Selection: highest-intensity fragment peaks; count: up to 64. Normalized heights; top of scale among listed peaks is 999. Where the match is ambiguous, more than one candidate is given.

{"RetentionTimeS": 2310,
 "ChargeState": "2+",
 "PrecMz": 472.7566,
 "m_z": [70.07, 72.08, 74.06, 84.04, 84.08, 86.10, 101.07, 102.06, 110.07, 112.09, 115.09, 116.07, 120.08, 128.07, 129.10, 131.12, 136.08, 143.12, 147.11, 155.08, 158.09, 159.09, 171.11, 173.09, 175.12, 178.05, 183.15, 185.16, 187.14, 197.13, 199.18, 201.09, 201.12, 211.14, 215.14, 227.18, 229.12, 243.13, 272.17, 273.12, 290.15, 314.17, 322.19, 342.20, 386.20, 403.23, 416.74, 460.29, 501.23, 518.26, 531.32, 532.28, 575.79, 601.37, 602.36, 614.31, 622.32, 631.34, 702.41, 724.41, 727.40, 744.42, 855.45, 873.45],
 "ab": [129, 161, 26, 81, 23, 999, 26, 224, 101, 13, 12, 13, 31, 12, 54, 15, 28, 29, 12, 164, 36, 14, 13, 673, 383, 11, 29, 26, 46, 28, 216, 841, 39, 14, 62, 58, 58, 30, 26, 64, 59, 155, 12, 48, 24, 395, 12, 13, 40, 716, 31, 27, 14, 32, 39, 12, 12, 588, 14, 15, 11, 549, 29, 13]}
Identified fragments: 175.12 (y1 +R), 290.15 (y2 +D), 403.23 (y3 +L), 518.26 (y4 +D), 631.34 (y5 +I), 744.42 (y6 +L), 201.09 (b2 +AE), 314.17 (b3 +L), 158.09 (y1-NH3), 273.12 (y2-NH3), 386.20 (y3-NH3), 501.23 (y4-NH3), 614.31 (y5-NH3), 727.40 (y6-NH3), 855.45 (y7-H2O), 173.09 (a2), 199.18 (internal LI-CO), 201.12 (internal ID-CO), 215.14 (internal EL-CO), 227.18 (internal LI), 229.12 (internal ID), 243.13 (internal EL), 342.20 (internal LID), 84.04 (imm E-H2O), 86.10 (imm L/I), 102.06 (imm E), 112.09 (imm R-NH3)
First choice: AELIDLDR (confidence 99%)
Modifications: none | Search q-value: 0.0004 | Protein match: Dihydroxyacetone kinase (RAM_39800, A0A9R0P551) | Precursor neutral mass: 943.499 Da | Residues whose order the peaks leave open: A1-E2

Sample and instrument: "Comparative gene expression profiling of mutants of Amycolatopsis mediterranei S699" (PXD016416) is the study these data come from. Taxonomy: Amycolatopsis mediterranei S699. Recorded for this sample: material: cells. Peptides were produced with trypsin as the protease. Acquisition was done on Q Exactive.